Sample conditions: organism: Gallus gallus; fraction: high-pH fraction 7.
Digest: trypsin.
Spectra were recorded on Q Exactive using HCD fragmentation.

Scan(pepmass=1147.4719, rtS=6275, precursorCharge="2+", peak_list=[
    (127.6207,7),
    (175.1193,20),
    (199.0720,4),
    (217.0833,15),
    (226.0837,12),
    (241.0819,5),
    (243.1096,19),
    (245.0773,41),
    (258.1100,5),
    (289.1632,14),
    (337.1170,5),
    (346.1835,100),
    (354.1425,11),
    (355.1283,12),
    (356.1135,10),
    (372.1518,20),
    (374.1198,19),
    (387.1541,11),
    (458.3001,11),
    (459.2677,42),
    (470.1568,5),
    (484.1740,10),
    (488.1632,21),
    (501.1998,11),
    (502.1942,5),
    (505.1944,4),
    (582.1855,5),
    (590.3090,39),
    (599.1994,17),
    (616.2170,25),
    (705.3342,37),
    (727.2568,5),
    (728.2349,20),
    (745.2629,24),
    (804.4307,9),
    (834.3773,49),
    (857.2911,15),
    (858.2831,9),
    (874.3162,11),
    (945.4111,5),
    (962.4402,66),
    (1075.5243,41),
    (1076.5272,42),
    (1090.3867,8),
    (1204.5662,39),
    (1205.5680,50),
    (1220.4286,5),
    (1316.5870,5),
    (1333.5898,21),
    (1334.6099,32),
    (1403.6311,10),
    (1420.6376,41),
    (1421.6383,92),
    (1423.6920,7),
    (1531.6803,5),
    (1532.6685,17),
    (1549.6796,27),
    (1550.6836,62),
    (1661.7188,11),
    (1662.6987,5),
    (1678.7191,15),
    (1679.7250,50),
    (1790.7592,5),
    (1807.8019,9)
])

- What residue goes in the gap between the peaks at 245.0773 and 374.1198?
  The residue matching the gap of 129.0425 is glutamate (E), residue mass 129.0426.

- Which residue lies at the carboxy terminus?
  Arginine, symbol R.

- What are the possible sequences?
  DEENQEESEELQEDMLGNR
Match probability: 0.99

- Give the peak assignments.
  y1 = 175.1193, a2 = 217.0833, NQ internal = 243.1096, b2 = 245.0773, QE internal = 258.1100, y2 = 289.1632, y3 = 346.1835, ENQ-H2O internal = 354.1425, b3-H2O = 356.1135, ENQ internal = 372.1518, b3 = 374.1198, QEE internal = 387.1541, y4 = 459.2677, b4-H2O = 470.1568, b4 = 488.1632, y5 = 590.3090, b5-NH3 = 599.1994, b5 = 616.2170, y6 = 705.3342, b6-H2O = 727.2568, b6-NH3 = 728.2349, b6 = 745.2629, y7 = 834.3773, b7 = 874.3162, y8-NH3 = 945.4111, y8 = 962.4402, y9 = 1075.5243, y9 13C = 1076.5272, b9 = 1090.3867, y10 = 1204.5662, y10 13C = 1205.5680, y11-NH3 = 1316.5870, y12 = 1420.6376, y13-H2O = 1531.6803, y13-NH3 = 1532.6685, y13 = 1549.6796, y14 = 1678.7191

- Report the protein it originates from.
  Cell division cycle and apoptosis regulator protein 1 (CCAR1, A0A8V0ZTK7, Gallus gallus), residues 998 to 1016.

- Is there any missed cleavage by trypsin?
  Zero.